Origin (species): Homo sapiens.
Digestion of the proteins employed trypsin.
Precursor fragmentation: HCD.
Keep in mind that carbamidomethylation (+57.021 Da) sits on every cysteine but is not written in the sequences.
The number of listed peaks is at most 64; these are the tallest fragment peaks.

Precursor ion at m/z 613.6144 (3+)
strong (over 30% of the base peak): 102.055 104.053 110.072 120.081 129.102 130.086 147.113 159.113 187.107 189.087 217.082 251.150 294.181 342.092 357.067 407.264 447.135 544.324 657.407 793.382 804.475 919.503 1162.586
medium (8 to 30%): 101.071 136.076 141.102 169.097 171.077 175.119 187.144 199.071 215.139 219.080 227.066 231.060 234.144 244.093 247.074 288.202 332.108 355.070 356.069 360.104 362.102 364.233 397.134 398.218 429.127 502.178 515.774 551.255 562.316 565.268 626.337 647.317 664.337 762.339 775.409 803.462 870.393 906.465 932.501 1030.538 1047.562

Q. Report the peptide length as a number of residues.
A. Peptide length = 15 residues.

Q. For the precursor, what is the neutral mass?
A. 1837.821 Da, found by subtracting 1.00728 from the m/z and multiplying the difference by 3.

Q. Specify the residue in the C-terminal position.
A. K = lysine.

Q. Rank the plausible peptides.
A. VSEDDMDQDFLHLFK
How sure: confident

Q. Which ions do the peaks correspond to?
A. 101.071 imm(Q) | 102.055 imm(E) | 104.053 imm(M) | 110.072 imm(H) | 120.081 imm(F) | 129.102 y1-H2O | 130.086 y1-NH3 | 147.113 y1 | 159.113 a2 | 169.097 b2-H2O | 187.107 b2 | 189.087 int. SE-CO | 199.071 int. SE-H2O | 217.082 int. SE | 219.080 int. DM-CO | 231.060 int. DD | 244.093 int. DQ | 247.074 int. DM | 251.150 int. LH | 294.181 y2 | 332.108 int. SED | 342.092 int. EDD-H2O | 360.104 int. EDD | 362.102 int. DDM | 364.233 int. LHL | 398.218 int. FLH | 407.264 y3 | 447.135 int. SEDD | 515.774 y8-NH3(2+) | 544.324 y4 | 647.317 y10(2+) | 657.407 y5 | 762.339 y12(2+) | 804.475 y6 | 919.503 y7 | 1030.538 y8-NH3 | 1047.562 y8 | 1162.586 y9

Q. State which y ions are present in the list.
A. y1, y2, y3, y4, y5, y6, y7, y8, y9, y10 and y12.

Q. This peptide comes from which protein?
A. Calpain-11 (CAPN11, Q9UMQ6), residues 563 to 577.

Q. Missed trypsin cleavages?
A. There are none.